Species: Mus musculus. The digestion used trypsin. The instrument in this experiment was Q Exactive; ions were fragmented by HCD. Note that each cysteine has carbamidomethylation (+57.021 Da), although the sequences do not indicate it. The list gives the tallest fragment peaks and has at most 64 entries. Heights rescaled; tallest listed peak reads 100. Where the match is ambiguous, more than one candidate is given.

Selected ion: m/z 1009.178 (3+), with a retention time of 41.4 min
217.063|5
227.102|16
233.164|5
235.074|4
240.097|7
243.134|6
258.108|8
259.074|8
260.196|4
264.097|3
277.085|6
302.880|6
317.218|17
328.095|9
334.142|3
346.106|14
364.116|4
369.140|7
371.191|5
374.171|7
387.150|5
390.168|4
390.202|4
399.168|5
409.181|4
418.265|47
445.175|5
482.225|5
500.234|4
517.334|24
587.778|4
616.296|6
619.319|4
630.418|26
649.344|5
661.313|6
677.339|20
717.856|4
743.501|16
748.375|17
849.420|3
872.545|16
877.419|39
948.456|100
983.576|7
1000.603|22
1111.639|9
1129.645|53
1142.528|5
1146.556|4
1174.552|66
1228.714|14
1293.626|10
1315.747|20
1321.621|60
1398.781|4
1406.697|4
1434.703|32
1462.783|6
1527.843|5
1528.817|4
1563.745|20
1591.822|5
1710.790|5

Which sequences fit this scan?
[Gln->pyro-Glu]-QFAPIHAEAPEFIEM[Oxidation]SVEQEILVTGIK
ID confidence: high, 99%

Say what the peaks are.
y2 +IK at 260.196; y3 +G at 317.218; y4 +T at 418.265; y5 +V at 517.334; y6 +L at 630.418; y7 +I at 743.501; y8 +E at 872.545; y9 +Q at 1000.603; y10 +E at 1129.645; y11 +V at 1228.714; y12 +S at 1315.747; y13 +M[Oxidation] at 1462.783; y14 +E at 1591.822; b6 at 677.339; b7 +A at 748.375; b8 +E at 877.419; b9 +A at 948.456; b11 +PE at 1174.552; b11^2 at 587.778; b12 +F at 1321.621; b12^2 at 661.313; b13 +I at 1434.703; b13^2 at 717.856; b14 +E at 1563.745; b15 +M[Oxidation] at 1710.790; y9-NH3 at 983.576; y10-H2O at 1111.639; y13-CH4SO at 1398.781; a6 at 649.344; a8 at 849.420; a11 at 1146.556; a12 at 1293.626; int. M[Oxidation]S-H2O at 217.063; int. PE at 227.102; int. M[Oxidation]S at 235.074; int. EQ-H2O at 240.097; int. IE at 243.134; int. EQ at 258.108; int. EM[Oxidation]-H2O at 259.074; int. EM[Oxidation] at 277.085; int. M[Oxidation]SV at 334.142; int. EM[Oxidation]S-H2O at 346.106; int. EM[Oxidation]S at 364.116; int. EQE-H2O at 369.140; int. QEI at 371.191; int. PEF at 374.171; int. EQE at 387.150; int. IEM[Oxidation] at 390.168; int. EFI at 390.202; int. HAEA at 409.181; int. EQEI at 500.234; int. PEFIE at 616.296; int. PIHAEA at 619.319

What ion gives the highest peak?
m/z 948.456 is b9: the first 9 residues (QFAPIHAEA), charge 1+.